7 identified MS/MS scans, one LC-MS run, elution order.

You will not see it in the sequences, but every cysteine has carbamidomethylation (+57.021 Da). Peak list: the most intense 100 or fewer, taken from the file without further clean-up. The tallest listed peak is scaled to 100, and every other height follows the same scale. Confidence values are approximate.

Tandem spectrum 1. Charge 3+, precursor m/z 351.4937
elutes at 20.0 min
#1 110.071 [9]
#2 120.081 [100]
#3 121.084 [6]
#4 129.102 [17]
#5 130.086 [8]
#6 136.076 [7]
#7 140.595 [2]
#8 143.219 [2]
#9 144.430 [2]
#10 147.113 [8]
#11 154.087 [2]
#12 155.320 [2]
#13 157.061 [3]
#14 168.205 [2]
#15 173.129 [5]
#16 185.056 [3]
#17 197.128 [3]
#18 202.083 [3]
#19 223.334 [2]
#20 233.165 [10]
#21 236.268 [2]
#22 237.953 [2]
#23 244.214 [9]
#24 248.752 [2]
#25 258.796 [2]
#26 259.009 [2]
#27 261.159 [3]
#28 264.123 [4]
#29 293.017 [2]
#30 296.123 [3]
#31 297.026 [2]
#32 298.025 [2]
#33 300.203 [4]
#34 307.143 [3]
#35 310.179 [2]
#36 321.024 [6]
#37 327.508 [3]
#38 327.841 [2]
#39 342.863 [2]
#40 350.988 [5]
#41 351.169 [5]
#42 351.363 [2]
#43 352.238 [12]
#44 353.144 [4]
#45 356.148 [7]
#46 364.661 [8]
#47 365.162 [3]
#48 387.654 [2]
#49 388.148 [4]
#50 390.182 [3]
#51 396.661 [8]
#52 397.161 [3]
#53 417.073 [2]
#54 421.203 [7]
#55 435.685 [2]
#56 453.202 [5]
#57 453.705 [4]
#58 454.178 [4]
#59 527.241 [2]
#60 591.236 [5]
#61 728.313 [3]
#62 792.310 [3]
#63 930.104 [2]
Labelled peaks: 147.11 -> y1, 307.14 -> y2, 454.18 -> y3, 591.24 -> y4, 296.12 -> y4^2+, 353.14 -> y5^2+, 792.31 -> y6, 396.66 -> y6^2+, 453.20 -> y7^2+, 261.16 -> b2, 129.10 -> y1-H2O, 130.09 -> y1-NH3, 390.18 -> y3-CH4SO, 527.24 -> y4-CH4SO, 264.12 -> y4-CH4SO^2+, 387.65 -> y6-H2O^2+, 388.15 -> y6-NH3^2+, 421.20 -> y7-CH4SO^2+, 728.31 -> b6-H2O, 364.66 -> b6-H2O^2+, 233.17 -> a2, 202.08 -> SN internal, 110.07 -> Imm-H, 120.08 -> Imm-F, 121.08 -> Imm-F isotope, 365.16 -> b6-H2O^2+ isotope, 397.16 -> y6^2+ isotope, 453.71 -> y7^2+ isotope
Likeliest peptide: FLSNHM[+15.9949]CK [99%]
Calculated monoisotopic mass: 1051.4579 Da
Matched intensity: 68%
From protein: VWFA domain-containing protein (EHI_001100, C4M1J0)
Protein positions: 368-375

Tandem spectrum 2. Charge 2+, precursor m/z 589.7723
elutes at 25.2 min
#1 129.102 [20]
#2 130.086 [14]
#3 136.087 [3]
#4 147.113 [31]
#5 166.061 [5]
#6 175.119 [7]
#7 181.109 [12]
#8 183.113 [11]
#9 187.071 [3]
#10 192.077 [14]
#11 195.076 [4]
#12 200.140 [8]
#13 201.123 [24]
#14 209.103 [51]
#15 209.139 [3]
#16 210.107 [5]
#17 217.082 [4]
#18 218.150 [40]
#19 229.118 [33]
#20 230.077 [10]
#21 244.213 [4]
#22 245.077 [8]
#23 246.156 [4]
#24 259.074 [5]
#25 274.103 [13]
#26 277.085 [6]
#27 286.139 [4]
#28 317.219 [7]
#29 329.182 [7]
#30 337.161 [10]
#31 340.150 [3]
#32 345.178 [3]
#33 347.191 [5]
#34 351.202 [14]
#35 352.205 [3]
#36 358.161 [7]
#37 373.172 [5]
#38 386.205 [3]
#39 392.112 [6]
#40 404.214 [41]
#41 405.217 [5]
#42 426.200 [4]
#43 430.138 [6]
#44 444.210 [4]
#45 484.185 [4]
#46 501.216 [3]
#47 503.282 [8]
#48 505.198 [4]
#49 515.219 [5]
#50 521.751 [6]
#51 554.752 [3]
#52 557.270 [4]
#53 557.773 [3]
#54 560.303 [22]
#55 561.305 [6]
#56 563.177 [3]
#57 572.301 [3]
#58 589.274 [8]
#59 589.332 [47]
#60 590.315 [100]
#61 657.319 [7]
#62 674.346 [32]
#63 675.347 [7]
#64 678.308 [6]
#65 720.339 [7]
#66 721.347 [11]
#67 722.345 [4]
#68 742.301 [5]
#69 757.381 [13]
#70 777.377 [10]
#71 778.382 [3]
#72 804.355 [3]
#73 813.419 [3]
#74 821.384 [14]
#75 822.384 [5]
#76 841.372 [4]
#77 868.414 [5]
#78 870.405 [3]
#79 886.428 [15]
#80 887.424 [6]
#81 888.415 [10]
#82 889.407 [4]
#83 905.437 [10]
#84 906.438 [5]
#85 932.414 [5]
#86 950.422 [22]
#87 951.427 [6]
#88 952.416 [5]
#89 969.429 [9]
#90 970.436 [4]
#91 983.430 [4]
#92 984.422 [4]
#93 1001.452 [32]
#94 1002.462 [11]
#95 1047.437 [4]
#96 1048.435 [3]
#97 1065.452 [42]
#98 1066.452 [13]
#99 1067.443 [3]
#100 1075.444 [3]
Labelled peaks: 147.11 -> y1, 218.15 -> y2, 347.19 -> y3, 404.21 -> y4, 503.28 -> y5, 560.30 -> y6, 674.35 -> y7, 821.38 -> y8, 950.42 -> y9, 1065.45 -> y10, 229.12 -> b2, 358.16 -> b3, 505.20 -> b4, 129.10 -> y1-H2O, 130.09 -> y1-NH3, 200.14 -> y2-H2O, 329.18 -> y3-H2O, 386.21 -> y4-H2O, 657.32 -> y7-NH3, 757.38 -> y8-CH4SO, 804.36 -> y8-NH3, 886.43 -> y9-CH4SO, 932.41 -> y9-H2O, 1001.45 -> y10-CH4SO, 1047.44 -> y10-H2O, 340.15 -> b3-H2O, 201.12 -> a2, 557.77 -> precursor-CH4SO^2+, 187.07 -> GE internal, 217.08 -> DE-CO internal, 245.08 -> DE internal, 259.07 -> EM[+15.9949]-H2O internal, 277.09 -> EM[+15.9949] internal, 286.14 -> VGE internal, 392.11 -> DEM[+15.9949] internal, 405.22 -> y4 isotope, 561.31 -> y6 isotope, 675.35 -> y7 isotope, 822.38 -> y8 isotope, 887.42 -> y9-CH4SO isotope, 951.43 -> y9 isotope, 1002.46 -> y10-CH4SO isotope, 1048.44 -> y10-H2O isotope, 1066.45 -> y10 isotope
Likeliest peptide: IDEM[+15.9949]NGVGEAK [99%]
Calculated monoisotopic mass: 1177.5285 Da
Matched intensity: 52%
From protein: Cortexillin II, putative (EHI_103430, C4LVI7)
Protein positions: 561-571
Probable second peptide in the scan: AHQVM[+15.9949]EDGFK, charge 2, m/z 589.27; its peaks: 209.10 -> b2, 337.16 -> b3, 351.20 -> y3, 841.37 -> y7, 969.43 -> y8

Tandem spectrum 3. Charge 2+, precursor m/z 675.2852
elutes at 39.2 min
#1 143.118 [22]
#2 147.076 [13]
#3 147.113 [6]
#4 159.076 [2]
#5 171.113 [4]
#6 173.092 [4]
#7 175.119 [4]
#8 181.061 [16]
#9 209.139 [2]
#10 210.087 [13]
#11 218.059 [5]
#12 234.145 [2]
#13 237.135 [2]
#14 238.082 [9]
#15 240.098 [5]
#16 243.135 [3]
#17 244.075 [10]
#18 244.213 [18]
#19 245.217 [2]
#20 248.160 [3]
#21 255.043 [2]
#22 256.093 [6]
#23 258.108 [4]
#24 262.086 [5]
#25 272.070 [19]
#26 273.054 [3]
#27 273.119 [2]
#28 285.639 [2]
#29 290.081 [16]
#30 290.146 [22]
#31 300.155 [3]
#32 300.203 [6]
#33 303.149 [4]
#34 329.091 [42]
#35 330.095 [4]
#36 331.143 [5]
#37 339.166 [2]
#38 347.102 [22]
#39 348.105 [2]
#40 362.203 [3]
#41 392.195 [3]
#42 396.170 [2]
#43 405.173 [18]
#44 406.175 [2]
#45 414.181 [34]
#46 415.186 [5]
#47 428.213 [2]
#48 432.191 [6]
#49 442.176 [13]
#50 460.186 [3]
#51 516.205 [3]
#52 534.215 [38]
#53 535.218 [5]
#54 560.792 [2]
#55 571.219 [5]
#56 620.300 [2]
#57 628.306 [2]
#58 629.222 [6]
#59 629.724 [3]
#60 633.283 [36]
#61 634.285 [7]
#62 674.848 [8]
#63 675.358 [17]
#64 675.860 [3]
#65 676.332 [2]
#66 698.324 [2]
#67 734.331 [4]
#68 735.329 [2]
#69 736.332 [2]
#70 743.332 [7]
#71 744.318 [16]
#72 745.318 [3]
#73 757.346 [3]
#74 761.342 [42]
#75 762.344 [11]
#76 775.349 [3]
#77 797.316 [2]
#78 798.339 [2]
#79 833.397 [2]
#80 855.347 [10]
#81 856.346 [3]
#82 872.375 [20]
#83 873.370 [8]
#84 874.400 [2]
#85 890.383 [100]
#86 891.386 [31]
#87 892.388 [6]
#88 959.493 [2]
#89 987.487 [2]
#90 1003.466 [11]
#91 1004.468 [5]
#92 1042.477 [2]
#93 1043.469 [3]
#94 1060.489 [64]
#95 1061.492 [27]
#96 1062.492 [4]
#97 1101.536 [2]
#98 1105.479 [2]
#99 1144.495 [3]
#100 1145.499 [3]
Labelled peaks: 290.15 -> y2, 405.17 -> y3, 534.22 -> y4, 633.28 -> y5, 761.34 -> y6, 890.38 -> y7, 1003.47 -> y8, 1060.49 -> y9, 290.08 -> b2, 347.10 -> b3, 460.19 -> b4, 273.12 -> y2-NH3, 516.21 -> y4-H2O, 743.33 -> y6-H2O, 744.32 -> y6-NH3, 872.38 -> y7-H2O, 1042.48 -> y9-H2O, 1043.47 -> y9-NH3, 272.07 -> b2-H2O, 329.09 -> b3-H2O, 442.18 -> b4-H2O, 571.22 -> b5-H2O, 798.34 -> b7-H2O, 262.09 -> a2, 432.19 -> a4, 143.12 -> GI-CO internal, 171.11 -> GI internal, 218.06 -> CG internal, 240.10 -> EQ-H2O internal, 243.14 -> IE internal, 258.11 -> EQ internal, 300.16 -> GIE internal, 331.14 -> CGI internal, 428.21 -> GIEQ internal, 330.10 -> b3-H2O isotope, 348.11 -> b3 isotope, 406.18 -> y3 isotope, 535.22 -> y4 isotope, 634.29 -> y5 isotope, 745.32 -> y6-NH3 isotope, 762.34 -> y6 isotope, 891.39 -> y7 isotope, 892.39 -> y7 2nd isotope, 1004.47 -> y8 isotope, 1061.49 -> y9 isotope, 1062.49 -> y9 2nd isotope
Likeliest peptide: ECGIEQVEDRD [99%]
Calculated monoisotopic mass: 1348.5565 Da
Matched intensity: 71%

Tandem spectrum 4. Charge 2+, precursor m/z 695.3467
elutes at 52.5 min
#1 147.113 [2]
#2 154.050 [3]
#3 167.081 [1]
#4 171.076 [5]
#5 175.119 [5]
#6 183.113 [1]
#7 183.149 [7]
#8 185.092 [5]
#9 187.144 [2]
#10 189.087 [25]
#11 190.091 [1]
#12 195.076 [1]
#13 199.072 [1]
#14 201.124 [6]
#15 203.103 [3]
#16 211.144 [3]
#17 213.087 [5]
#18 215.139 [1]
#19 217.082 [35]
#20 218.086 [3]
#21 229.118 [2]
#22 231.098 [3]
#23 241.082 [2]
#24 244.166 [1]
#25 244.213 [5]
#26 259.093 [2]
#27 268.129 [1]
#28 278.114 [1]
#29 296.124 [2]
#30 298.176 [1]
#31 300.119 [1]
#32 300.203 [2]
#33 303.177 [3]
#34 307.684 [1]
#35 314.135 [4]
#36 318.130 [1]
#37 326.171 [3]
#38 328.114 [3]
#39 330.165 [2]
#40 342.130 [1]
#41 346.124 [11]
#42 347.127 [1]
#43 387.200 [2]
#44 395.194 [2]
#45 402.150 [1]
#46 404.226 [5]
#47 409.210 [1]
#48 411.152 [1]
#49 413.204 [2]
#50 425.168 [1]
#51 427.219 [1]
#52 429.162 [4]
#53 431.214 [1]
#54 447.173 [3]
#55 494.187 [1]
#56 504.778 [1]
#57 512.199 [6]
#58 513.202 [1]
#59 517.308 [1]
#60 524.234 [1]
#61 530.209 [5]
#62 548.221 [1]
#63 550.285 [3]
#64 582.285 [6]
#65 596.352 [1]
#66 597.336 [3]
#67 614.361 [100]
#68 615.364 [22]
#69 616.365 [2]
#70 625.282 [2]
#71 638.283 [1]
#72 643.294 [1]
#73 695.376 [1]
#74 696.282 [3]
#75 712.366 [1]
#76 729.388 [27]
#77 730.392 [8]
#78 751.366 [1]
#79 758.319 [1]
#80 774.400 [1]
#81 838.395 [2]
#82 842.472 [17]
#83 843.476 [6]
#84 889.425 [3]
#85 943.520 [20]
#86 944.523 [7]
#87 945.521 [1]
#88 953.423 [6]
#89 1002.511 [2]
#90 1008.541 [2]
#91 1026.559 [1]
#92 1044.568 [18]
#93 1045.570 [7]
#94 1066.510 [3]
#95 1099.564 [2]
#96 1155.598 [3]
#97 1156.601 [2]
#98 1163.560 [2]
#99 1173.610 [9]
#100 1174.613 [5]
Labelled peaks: 175.12 -> y1, 303.18 -> y2, 404.23 -> y3, 517.31 -> y4, 614.36 -> y5, 729.39 -> y6, 842.47 -> y7, 943.52 -> y8, 1044.57 -> y9, 1173.61 -> y10, 217.08 -> b2, 346.12 -> b3, 447.17 -> b4, 548.22 -> b5, 387.20 -> y3-NH3, 596.35 -> y5-H2O, 597.34 -> y5-NH3, 712.37 -> y6-NH3, 1026.56 -> y9-H2O, 1155.60 -> y10-H2O, 199.07 -> b2-H2O, 328.11 -> b3-H2O, 429.16 -> b4-H2O, 530.21 -> b5-H2O, 643.29 -> b6-H2O, 758.32 -> b7-H2O, 189.09 -> a2, 318.13 -> a3, 183.15 -> PL-CO internal, 185.09 -> DP-CO internal, 187.14 -> TL-CO internal, 203.10 -> TT internal, 211.14 -> PL internal, 213.09 -> DP internal, 215.14 -> TL internal, 231.10 -> ET internal, 241.08 -> EE-H2O internal, 259.09 -> EE internal, 330.17 -> TLD internal, 427.22 -> TLDP internal, 431.21 -> TTLD internal, 190.09 -> a2 isotope, 218.09 -> b2 isotope, 347.13 -> b3 isotope, 615.36 -> y5 isotope, 616.37 -> y5 2nd isotope, 730.39 -> y6 isotope, 843.48 -> y7 isotope, 944.52 -> y8 isotope, 945.52 -> y8 2nd isotope, 1045.57 -> y9 isotope, 1156.60 -> y10-H2O isotope, 1174.61 -> y10 isotope
Likeliest peptide: SEETTLDPLTQR [99%]
Calculated monoisotopic mass: 1388.6783 Da
Matched intensity: 79%
From protein: Vacuolar protein sorting 35 (EHI_002990, A0A8U0WP17)
Protein positions: 310-321
Probable second peptide in the scan: EVPLDSLENTM[+15.9949]K, charge 2, m/z 696.34; its peaks: 147.11 -> y1, 229.12 -> b2, 326.17 -> b3, 395.19 -> y3, 638.28 -> y5, 751.37 -> y6, 838.40 -> y7, 953.42 -> y8, 1066.51 -> y9, 1163.56 -> y10

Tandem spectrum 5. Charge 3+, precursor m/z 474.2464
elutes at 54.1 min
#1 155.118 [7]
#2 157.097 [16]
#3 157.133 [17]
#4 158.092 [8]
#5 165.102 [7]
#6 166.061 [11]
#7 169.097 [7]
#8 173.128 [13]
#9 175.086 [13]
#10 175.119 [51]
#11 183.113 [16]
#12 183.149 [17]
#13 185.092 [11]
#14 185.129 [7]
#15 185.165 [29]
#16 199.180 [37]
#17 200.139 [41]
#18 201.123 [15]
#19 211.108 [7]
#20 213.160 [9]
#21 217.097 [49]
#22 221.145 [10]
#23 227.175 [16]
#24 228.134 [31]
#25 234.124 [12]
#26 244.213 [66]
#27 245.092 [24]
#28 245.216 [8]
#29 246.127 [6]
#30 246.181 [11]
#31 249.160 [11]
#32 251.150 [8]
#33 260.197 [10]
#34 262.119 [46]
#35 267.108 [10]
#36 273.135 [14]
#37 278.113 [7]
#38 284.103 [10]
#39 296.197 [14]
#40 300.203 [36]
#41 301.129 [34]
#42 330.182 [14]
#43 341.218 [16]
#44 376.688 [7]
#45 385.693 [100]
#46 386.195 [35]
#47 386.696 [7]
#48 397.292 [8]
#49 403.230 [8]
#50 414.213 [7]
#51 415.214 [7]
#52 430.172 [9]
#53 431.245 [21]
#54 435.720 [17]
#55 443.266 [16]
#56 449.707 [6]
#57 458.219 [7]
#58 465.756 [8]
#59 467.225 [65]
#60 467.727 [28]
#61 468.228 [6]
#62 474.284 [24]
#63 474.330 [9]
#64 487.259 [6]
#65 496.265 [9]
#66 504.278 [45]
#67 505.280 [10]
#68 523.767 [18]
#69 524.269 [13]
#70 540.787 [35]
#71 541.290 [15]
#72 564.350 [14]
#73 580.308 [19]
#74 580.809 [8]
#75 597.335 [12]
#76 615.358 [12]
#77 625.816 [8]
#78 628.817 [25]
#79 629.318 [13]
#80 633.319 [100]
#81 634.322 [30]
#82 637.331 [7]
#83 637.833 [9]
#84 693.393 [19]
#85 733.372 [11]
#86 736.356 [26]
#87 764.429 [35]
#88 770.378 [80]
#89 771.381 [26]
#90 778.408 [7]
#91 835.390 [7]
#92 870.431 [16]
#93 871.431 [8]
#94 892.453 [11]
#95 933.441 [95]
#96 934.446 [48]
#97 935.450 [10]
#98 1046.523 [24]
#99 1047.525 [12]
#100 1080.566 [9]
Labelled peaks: 175.12 -> y1, 403.23 -> y3, 504.28 -> y4, 633.32 -> y5, 770.38 -> y6, 385.69 -> y6^2+, 933.44 -> y7, 467.23 -> y7^2+, 1046.52 -> y8, 523.77 -> y8^2+, 580.31 -> y9^2+, 637.33 -> y10^2+, 262.12 -> b2, 158.09 -> y1-NH3, 376.69 -> y6-H2O^2+, 458.22 -> y7-H2O^2+, 628.82 -> y10-NH3^2+, 245.09 -> b2-NH3, 234.12 -> a2, 173.13 -> TV-CO internal, 183.11 -> TV-H2O internal, 199.18 -> LI-CO internal, 200.14 -> NL-CO internal, 201.12 -> TV internal, 227.18 -> LI internal, 228.13 -> NL internal, 267.11 -> HE internal, 273.14 -> YH-CO internal, 301.13 -> YH internal, 341.22 -> NLI internal, 414.21 -> IYH internal, 430.17 -> YHE internal, 386.20 -> y6^2+ isotope, 386.70 -> y6^2+ 2nd isotope, 467.73 -> y7^2+ isotope, 468.23 -> y7^2+ 2nd isotope, 505.28 -> y4 isotope, 524.27 -> y8^2+ isotope, 580.81 -> y9^2+ isotope, 629.32 -> y10-NH3^2+ isotope, 634.32 -> y5 isotope, 637.83 -> y10^2+ isotope, 771.38 -> y6 isotope, 934.45 -> y7 isotope, 935.45 -> y7 2nd isotope, 1047.53 -> y8 isotope
Likeliest peptide: FNLIYHETVER [99%]
Calculated monoisotopic mass: 1419.7147 Da
Matched intensity: 61%

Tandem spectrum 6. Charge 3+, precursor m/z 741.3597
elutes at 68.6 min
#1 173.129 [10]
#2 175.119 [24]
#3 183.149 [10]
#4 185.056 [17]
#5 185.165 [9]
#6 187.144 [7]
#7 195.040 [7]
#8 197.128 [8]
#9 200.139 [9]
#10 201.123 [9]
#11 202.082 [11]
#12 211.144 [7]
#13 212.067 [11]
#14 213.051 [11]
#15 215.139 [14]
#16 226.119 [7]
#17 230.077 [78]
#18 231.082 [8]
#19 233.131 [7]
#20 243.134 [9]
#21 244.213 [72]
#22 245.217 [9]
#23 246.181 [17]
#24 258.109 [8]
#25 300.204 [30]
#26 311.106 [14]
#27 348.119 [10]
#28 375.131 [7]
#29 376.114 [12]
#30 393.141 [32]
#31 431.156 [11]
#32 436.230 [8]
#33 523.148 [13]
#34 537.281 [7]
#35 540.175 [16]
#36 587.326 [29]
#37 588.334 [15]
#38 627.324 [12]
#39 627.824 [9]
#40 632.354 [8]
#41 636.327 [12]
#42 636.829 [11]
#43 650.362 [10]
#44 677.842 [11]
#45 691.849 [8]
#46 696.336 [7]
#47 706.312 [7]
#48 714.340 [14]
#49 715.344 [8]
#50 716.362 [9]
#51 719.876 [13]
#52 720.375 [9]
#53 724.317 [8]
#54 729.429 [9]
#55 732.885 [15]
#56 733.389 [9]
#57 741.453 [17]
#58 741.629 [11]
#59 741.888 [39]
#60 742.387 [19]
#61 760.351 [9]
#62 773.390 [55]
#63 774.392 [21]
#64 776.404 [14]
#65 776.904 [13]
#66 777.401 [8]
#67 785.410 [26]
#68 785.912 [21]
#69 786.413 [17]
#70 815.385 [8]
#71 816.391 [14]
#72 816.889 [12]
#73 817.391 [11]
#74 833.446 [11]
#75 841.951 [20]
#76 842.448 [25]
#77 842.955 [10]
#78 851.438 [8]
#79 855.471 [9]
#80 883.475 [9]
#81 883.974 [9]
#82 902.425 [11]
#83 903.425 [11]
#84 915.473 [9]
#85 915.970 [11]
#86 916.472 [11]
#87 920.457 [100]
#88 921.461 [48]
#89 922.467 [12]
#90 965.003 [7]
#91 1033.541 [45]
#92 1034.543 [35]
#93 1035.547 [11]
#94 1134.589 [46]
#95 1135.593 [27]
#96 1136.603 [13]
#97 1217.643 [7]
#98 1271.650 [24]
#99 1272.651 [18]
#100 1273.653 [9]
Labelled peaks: 175.12 -> y1, 587.33 -> y5, 716.36 -> y6, 773.39 -> y7, 920.46 -> y8, 1033.54 -> y9, 1134.59 -> y10, 1271.65 -> y11, 636.33 -> y11^2+, 785.41 -> y14^2+, 841.95 -> y15^2+, 915.47 -> y16^2+, 230.08 -> b2, 393.14 -> b3, 540.18 -> b4, 903.43 -> y8-NH3, 627.32 -> y11-H2O^2+, 691.85 -> y12-NH3^2+, 776.40 -> y14-H2O^2+, 833.45 -> y15-NH3^2+, 883.48 -> y16-CH4SO^2+, 212.07 -> b2-H2O, 213.05 -> b2-NH3, 375.13 -> b3-H2O, 376.11 -> b3-NH3, 523.15 -> b4-NH3, 202.08 -> a2, 187.14 -> TI-CO internal, 197.13 -> TI-H2O internal, 215.14 -> TI internal, 311.11 -> YM[+15.9949] internal, 436.23 -> GLQH internal, 231.08 -> b2 isotope, 588.33 -> y5 isotope, 627.82 -> y11-H2O^2+ isotope, 636.83 -> y11^2+ isotope, 774.39 -> y7 isotope, 776.90 -> y14-H2O^2+ isotope, 777.40 -> y14-H2O^2+ 2nd isotope, 785.91 -> y14^2+ isotope, 786.41 -> y14^2+ 2nd isotope, 842.45 -> y15^2+ isotope, 842.96 -> y15^2+ 2nd isotope, 883.97 -> y16-CH4SO^2+ isotope, 915.97 -> y16^2+ isotope, 916.47 -> y16^2+ 2nd isotope, 921.46 -> y8 isotope, 922.47 -> y8 2nd isotope, 1034.54 -> y9 isotope, 1035.55 -> y9 2nd isotope, 1135.59 -> y10 isotope, 1136.60 -> y10 2nd isotope, 1272.65 -> y11 isotope, 1273.65 -> y11 2nd isotope
Likeliest peptide: DNYM[+15.9949]IGLQHTIFGEGNLQR [99%]
Calculated monoisotopic mass: 2221.0586 Da
Matched intensity: 65%
From protein: Uncharacterized protein (EHI_020350, C4M7U7)
Protein positions: 160-178

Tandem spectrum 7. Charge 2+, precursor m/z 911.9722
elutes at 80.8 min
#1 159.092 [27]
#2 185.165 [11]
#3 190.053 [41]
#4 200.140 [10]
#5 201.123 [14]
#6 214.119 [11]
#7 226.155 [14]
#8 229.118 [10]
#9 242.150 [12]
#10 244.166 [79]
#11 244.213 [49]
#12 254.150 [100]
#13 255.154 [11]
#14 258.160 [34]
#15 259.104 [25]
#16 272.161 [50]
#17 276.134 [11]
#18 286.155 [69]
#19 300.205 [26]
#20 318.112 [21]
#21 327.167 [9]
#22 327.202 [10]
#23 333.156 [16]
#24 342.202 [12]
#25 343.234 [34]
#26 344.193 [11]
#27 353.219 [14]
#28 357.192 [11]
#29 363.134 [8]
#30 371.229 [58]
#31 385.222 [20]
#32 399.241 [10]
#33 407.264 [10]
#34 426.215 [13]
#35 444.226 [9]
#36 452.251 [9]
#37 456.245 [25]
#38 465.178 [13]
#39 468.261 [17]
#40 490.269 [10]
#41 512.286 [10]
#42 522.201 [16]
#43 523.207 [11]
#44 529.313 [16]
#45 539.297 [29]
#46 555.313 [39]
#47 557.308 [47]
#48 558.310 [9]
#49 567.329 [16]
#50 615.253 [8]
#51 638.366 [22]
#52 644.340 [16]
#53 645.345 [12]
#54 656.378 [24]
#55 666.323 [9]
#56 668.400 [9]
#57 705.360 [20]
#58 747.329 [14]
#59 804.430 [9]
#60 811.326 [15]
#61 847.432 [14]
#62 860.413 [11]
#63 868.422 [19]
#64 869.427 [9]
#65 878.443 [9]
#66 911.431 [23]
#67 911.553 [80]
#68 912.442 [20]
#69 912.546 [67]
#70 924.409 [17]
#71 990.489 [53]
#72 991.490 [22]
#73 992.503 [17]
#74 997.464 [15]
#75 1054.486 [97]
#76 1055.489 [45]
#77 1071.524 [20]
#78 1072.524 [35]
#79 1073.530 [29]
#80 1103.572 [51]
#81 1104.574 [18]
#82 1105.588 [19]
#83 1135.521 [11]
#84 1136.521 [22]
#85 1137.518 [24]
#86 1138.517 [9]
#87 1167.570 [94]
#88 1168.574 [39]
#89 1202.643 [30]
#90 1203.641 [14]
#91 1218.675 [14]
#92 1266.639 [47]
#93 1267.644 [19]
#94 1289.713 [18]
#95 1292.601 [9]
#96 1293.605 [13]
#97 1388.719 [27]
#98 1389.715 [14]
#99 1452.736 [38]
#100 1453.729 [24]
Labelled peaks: 244.17 -> y2, 343.23 -> y3, 490.27 -> y4, 705.36 -> y6, 868.42 -> y7, 997.46 -> y8, 1054.49 -> y9, 1167.57 -> y10, 1266.64 -> y11, 272.16 -> b3, 371.23 -> b4, 557.31 -> b5, 656.38 -> b6, 226.16 -> y2-H2O, 804.43 -> y7-CH4SO, 990.49 -> y9-CH4SO, 1103.57 -> y10-CH4SO, 1202.64 -> y11-CH4SO, 1388.72 -> y12-CH4SO, 254.15 -> b3-H2O, 353.22 -> b4-H2O, 539.30 -> b5-H2O, 638.37 -> b6-H2O, 529.31 -> a5, 363.13 -> SQM[+15.9949] internal, 385.22 -> VWV internal, 399.24 -> IVW internal, 159.09 -> Imm-W, 255.15 -> b3-H2O isotope, 558.31 -> b5 isotope, 869.43 -> y7 isotope, 991.49 -> y9-CH4SO isotope, 992.50 -> y9-CH4SO 2nd isotope, 1055.49 -> y9 isotope, 1104.57 -> y10-CH4SO isotope, 1168.57 -> y10 isotope, 1203.64 -> y11-CH4SO isotope, 1267.64 -> y11 isotope, 1389.72 -> y12-CH4SO isotope
Likeliest peptide: ASIVWVIGEYSQM[+15.9949]VPK [99%]
Calculated monoisotopic mass: 1821.9335 Da
Matched intensity: 51%
From protein: Adapter-related protein complex 3 (AP-3) subunit, putative (EHI_083430, B1N424)
Protein positions: 476-491

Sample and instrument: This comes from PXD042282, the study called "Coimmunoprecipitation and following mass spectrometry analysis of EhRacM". Species: Entamoeba histolytica HM-1:IMSS. Sample details: strain: HM-1:IMSS; material: trophozoites; genotype: empty vector (pEhEx-HA mock); treatment: DSP crosslinking; medium: BIS medium; extract: anti-HA co-immunoprecipitation eluate. The protease here was trypsin. The data come from Orbitrap Fusion Lumos.